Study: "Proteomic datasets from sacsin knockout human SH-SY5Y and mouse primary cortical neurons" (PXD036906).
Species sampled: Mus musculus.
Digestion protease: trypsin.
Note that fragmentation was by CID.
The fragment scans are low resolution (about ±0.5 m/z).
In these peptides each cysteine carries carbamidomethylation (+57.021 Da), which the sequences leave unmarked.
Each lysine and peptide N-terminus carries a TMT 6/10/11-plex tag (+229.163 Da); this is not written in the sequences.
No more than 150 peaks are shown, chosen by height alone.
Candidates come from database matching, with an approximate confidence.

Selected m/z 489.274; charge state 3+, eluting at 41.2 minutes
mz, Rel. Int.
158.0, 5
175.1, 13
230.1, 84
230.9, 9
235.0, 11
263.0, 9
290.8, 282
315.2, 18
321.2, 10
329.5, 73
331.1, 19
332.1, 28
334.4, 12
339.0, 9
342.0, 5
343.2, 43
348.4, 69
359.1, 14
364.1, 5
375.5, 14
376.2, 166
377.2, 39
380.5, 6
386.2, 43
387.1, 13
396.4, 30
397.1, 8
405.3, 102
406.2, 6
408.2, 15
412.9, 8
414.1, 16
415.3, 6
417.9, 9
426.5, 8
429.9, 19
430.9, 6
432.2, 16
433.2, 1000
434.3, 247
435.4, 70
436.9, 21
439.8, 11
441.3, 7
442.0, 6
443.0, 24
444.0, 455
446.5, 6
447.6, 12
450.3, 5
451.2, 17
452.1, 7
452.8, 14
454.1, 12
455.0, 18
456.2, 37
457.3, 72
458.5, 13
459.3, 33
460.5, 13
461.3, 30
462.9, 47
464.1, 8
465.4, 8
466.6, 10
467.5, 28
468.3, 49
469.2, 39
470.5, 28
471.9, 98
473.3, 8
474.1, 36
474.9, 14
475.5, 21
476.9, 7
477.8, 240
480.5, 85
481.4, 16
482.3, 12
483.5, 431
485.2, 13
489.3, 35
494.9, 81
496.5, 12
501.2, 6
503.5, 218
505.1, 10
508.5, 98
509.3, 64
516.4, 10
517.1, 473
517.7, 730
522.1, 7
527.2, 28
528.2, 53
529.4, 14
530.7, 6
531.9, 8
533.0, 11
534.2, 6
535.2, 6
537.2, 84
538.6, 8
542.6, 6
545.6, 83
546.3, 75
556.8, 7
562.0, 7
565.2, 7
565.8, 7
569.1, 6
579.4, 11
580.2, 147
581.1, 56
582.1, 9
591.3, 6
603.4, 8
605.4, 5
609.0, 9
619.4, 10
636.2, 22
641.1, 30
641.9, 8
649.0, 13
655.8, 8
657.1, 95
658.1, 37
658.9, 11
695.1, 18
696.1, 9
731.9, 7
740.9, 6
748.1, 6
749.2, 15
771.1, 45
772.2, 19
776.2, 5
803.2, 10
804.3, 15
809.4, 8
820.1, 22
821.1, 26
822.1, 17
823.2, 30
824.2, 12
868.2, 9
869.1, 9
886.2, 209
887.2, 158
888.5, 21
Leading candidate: VQAENDFGK
Assignment confidence: high, 99%
Other contenders: nothing close
Intensity explained: 56% | Protein's organism: Mus musculus | Measured neutral mass: 1464.800 Da | Residues whose order the peaks leave open: V1-Q2
Marked peaks: 290.8 -> y3(2+), 348.4 -> y4(2+), 376.2 -> y1, 386.2 -> b5(2+), 405.3 -> y5(2+), 433.2 -> y2, 434.3 -> y2 iso1, 444.0 -> b6(2+), 457.3 -> b2, 458.5 -> b2 iso1, 483.5 -> precursor-H2O(3+), 508.5 -> b7-H2O(2+), 517.7 -> b7(2+), 528.2 -> b3, 529.4 -> b3 iso1, 545.6 -> b8(2+), 580.2 -> y3, 581.1 -> y3 iso1, 657.1 -> b4, 658.1 -> b4 iso1, 886.2 -> b6